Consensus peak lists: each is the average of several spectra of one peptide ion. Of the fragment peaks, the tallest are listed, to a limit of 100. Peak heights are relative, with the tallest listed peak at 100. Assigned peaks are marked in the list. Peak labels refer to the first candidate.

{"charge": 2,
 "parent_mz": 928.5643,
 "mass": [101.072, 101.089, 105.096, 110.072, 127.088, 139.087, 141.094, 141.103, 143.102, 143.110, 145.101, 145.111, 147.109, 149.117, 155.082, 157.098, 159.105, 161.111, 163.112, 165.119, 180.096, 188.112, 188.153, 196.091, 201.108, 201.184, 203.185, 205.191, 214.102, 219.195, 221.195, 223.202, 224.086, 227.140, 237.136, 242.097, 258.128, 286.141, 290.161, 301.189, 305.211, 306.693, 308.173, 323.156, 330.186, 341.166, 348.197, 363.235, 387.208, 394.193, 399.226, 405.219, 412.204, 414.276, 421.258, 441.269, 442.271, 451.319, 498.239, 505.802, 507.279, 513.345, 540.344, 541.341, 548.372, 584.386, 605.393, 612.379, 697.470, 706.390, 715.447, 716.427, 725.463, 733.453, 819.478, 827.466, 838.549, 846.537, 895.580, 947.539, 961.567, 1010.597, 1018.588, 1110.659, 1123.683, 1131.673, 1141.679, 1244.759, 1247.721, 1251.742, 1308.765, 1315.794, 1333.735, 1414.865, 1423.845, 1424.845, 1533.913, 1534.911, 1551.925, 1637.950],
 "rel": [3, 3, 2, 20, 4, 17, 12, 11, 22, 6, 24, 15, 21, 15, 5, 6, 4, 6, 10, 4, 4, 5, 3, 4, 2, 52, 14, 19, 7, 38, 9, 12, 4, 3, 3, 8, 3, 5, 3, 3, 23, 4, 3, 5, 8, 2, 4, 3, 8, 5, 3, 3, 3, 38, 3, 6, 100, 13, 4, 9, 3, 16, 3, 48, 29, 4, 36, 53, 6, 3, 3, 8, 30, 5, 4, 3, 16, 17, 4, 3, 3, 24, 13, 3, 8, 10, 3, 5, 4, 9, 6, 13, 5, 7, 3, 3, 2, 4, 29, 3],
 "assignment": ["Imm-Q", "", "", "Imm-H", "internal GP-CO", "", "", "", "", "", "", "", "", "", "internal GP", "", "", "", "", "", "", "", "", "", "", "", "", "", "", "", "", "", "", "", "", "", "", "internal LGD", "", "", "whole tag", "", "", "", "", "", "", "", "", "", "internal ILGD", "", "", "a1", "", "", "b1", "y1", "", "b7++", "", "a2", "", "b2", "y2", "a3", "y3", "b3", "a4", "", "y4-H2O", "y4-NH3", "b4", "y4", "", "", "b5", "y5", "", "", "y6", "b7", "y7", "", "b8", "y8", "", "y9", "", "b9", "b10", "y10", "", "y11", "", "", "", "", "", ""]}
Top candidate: [+304.2054]-HVAILGDLQGPK[+304.2054] (confidence 0.99)
Formula: C70[13C]14H142N22[15N]2O22 | Matched intensity: 54% | Bond coverage: 11 of 11 | Protein match: Pyruvate kinase II (pykA, P21599) | Protein's organism: Escherichia coli

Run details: Sample: Escherichia coli. Ions fragmented via HCD.